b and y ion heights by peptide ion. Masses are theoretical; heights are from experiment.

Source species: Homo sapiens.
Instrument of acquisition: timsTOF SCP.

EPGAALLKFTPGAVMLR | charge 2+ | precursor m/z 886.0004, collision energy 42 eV
(539.282 428) "b(6)",
(646.370 981) "y(6)",
(652.366 161) "b(7)",
(743.423 981) "y(7)",
(844.471 606) "y(8)",
(991.539 999) "y(9)"

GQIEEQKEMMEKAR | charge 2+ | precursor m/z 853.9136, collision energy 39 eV
(246.156 999) "y(2)",
(299.171 925) "b(3)",
(374.251 558) "y(3)",
(557.257 867) "b(5)",
(634.334 543) "y(5)",
(765.375 353) "y(6)",
(1022.512 823) "y(8)",
(1150.571 367) "y(9)"

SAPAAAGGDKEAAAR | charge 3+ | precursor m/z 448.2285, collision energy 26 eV
(388.230 439) "y(4)",
(437.723 999) "y(9)++",
(473.241 588) "y(10)++",
(508.760 560) "y(11)++",
(517.273 635) "y(5)",
(544.278 308) "y(12)++",
(549.265 990) "b(13)++",
(592.805 999) "y(13)++",
(645.368 644) "y(6)",
(1016.512 215) "y(11)"

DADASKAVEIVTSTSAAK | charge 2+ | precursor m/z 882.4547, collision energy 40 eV
(289.187 749) "y(3)",
(302.098 140) "b(3)",
(373.135 843) "b(4)",
(376.219 718) "y(4)",
(460.167 406) "b(5)",
(477.267 421) "y(5)",
(588.262 515) "b(6)",
(659.299 780) "b(7)",
(665.346 656) "y(7)",
(758.368 312) "b(8)",
(764.415 640) "y(8)",
(877.499 999) "y(9)",
(887.411 687) "b(9)",
(1105.610 656) "y(11)",
(1176.647 500) "y(12)"

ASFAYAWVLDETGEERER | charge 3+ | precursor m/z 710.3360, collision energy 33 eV
(306.145 221) "b(3)",
(377.182 400) "b(4)",
(388.188 300) "y(6)++",
(460.263 291) "y(3)",
(503.233 583) "y(8)++",
(540.245 150) "b(5)",
(560.747 250) "y(9)++",
(589.305 196) "y(4)",
(611.282 75) "b(6)",
(617.289 354) "y(10)++",
(666.823 166) "y(11)++",
(718.348 146) "y(5)",
(759.863 587) "y(12)++",
(775.369 125) "y(6)",
(795.381 999) "y(13)++",
(876.913 250) "y(14)++",
(912.432 225) "y(15)++",
(913.423 221) "b(16)++",
(1009.514 208) "b(9)"

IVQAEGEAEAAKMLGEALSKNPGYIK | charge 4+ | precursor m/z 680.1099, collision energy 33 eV
(213.160 601) "b(2)",
(260.197 715) "y(2)",
(341.218 443) "b(3)",
(410.240 500) "y(7)++",
(412.255 681) "b(4)",
(480.282 715) "y(4)",
(545.816 488) "y(10)++",
(577.334 500) "y(5)",
(610.338 999) "y(11)++",
(691.377 556) "y(6)",
(695.390 409) "y(13)++",
(721.371 806) "b(14)++",
(760.911 477) "y(14)++",
(798.399 863) "b(8)",
(814.403 568) "b(16)++",
(819.472 125) "y(7)",
(824.958 818) "y(15)++",
(860.477 329) "y(16)++",
(906.504 386) "y(8)",
(949.980 647) "b(19)++",
(996.035 307) "y(19)++",
(1019.588 681) "y(9)",
(1090.625 102) "y(10)",
(1189.107 261) "y(23)++",
(1229.618 114) "b(24)++",
(1302.671 102) "y(25)++"

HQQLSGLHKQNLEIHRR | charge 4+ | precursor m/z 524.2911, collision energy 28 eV
(234.643 281) "y(3)++",
(266.125 95) "b(2)",
(291.185 407) "y(4)++",
(297.653 532) "b(5)++",
(394.183 251) "b(3)",
(451.236 281) "b(8)++",
(468.279 256) "y(3)",
(469.270 286) "y(7)++",
(507.267 110) "b(4)",
(515.283 100) "b(9)++",
(533.299 999) "y(8)++",
(594.299 45) "b(5)",
(597.347 321) "y(9)++",
(651.321 281) "b(6)",
(665.876 412) "y(10)++",
(710.406 216) "y(5)",
(722.418 261) "y(11)++",
(764.405 266) "b(7)",
(794.445 346) "y(13)++",
(813.939 311) "b(14)++",
(850.987 683) "y(14)++",
(901.464 216) "b(8)"

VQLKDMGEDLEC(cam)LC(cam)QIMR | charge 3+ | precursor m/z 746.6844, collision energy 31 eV
(228.134 870) "b(2)",
(306.159 376) "y(2)",
(341.218 481) "b(3)",
(354.170 500) "y(5)++",
(410.712 407) "y(6)++",
(419.243 333) "y(3)",
(451.226 462) "b(8)++",
(490.727 351) "y(7)++",
(508.740 900) "b(9)++",
(547.302 419) "y(4)",
(555.249 524) "y(8)++",
(565.282 999) "b(10)++",
(584.340 339) "b(5)",
(611.791 321) "y(9)++",
(629.803 358) "b(11)++",
(669.304 204) "y(10)++",
(707.333 684) "y(5)",
(709.818 623) "b(12)++",
(715.381 537) "b(6)",
(772.402 185) "b(7)",
(820.417 574) "y(6)",
(846.375 166) "b(14)++",
(901.445 364) "b(8)",
(949.417 55) "y(15)++",
(966.947 518) "b(16)++",
(980.447 506) "y(7)",
(1005.959 308) "y(16)++",
(1016.472 579) "b(9)",
(1032.467 487) "b(17)++",
(1109.490 166) "y(8)",
(1129.556 142) "b(10)",
(1258.598 253) "b(11)"

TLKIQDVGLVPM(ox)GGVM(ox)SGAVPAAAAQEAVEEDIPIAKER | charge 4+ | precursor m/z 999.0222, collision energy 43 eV
(215.139 556) "b(2)",
(343.234 565) "b(3)",
(357.219 490) "y(6)++",
(456.318 999) "b(4)",
(600.317 565) "y(10)++",
(656.371 85) "b(12)++",
(699.404 782) "b(6)",
(713.430 405) "y(6)",
(762.926 782) "b(15)++",
(826.515 452) "y(7)",
(836.444 462) "b(16)++",
(855.493 415) "b(8)",
(941.541 330) "y(8)",
(943.989 254) "b(19)++",
(955.995 113) "y(18)++",
(968.578 519) "b(9)",
(1004.521 613) "y(19)++",
(1067.646 500) "b(10)",
(1070.584 867) "y(9)",
(1199.627 320) "y(10)"

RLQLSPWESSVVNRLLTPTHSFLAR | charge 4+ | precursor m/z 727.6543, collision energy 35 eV
(256.171 999) "b(4)++",
(270.192 697) "b(2)",
(359.240 449) "y(3)",
(365.703 527) "y(6)++",
(398.251 263) "b(3)",
(416.227 604) "y(7)++",
(441.253 341) "b(7)++",
(464.754 503) "y(8)++",
(505.775 697) "b(8)++",
(506.309 418) "y(4)",
(511.335 472) "b(4)",
(593.341 666) "y(5)",
(598.367 534) "b(5)",
(695.420 465) "b(6)",
(706.412 681) "y(12)++",
(730.399 511) "y(6)",
(763.434 573) "y(13)++",
(812.968 488) "y(14)++",
(831.447 511) "y(7)",
(862.502 248) "y(15)++",
(881.499 449) "b(7)",
(883.489 542) "b(15)++",
(906.018 364) "y(16)++",
(928.500 364) "y(8)",
(940.031 271) "b(16)++",
(949.534 341) "y(17)++",
(990.555 465) "b(17)++",
(1010.542 85) "b(8)",
(1089.605 372) "b(19)++",
(1184.606 372) "b(10)",
(1255.679 581) "y(22)++"

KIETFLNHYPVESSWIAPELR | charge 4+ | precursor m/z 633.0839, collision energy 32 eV
(242.186 267) "b(2)",
(257.653 480) "y(4)++",
(288.203 267) "y(2)",
(293.171 480) "y(5)++",
(417.246 262) "y(3)",
(492.269 456) "b(8)++",
(514.298 999) "y(4)",
(573.801 276) "b(9)++",
(585.336 461) "y(5)",
(619.345 184) "b(5)",
(643.841 267) "y(11)++",
(671.861 446) "b(11)++",
(698.420 325) "y(6)",
(732.429 213) "b(6)",
(736.383 286) "b(12)++",
(823.415 257) "b(14)++",
(884.499 349) "y(7)",
(916.454 262) "b(15)++",
(971.531 112) "y(8)",
(1146.594 145) "b(9)"

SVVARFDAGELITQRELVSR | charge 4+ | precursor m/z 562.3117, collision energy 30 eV
(262.151 139) "y(2)",
(286.176 243) "b(3)",
(357.213 196) "b(4)",
(361.219 300) "y(3)",
(444.257 248) "y(7)++",
(474.303 433) "y(4)",
(494.780 999) "y(8)++",
(551.322 433) "y(9)++",
(603.346 277) "y(5)",
(607.864 439) "y(10)++",
(672.386 410) "y(11)++",
(680.367 399) "b(13)++",
(700.896 421) "y(12)++",
(775.410 58) "b(7)",
(793.928 606) "y(14)++",
(846.447 323) "b(8)",
(867.463 277) "y(15)++",
(945.513 127) "y(16)++",
(1032.511 64) "b(10)"

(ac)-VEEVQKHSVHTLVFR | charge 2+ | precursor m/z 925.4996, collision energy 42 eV
(271.129 655) "b(2)",
(400.171 999) "b(3)",
(499.240 591) "b(4)",
(534.340 548) "y(4)",
(635.388 473) "y(5)",
(772.446 634) "y(6)",
(958.547 752) "y(8)",
(979.484 462) "b(8)",
(1095.606 430) "y(9)",
(1223.701 247) "y(10)"

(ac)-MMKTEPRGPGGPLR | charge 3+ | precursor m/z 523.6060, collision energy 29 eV
(305.099 217) "b(2)",
(453.767 461) "y(9)++",
(499.299 150) "y(5)",
(518.288 241) "y(10)++",
(534.241 364) "b(4)",
(568.812 999) "y(11)++",
(592.781 210) "b(11)++",
(596.352 210) "y(6)",
(632.860 575) "y(12)++",
(653.373 190) "y(7)",
(663.284 63) "b(5)",
(697.850 190) "b(13)++",
(698.380 368) "y(13)++"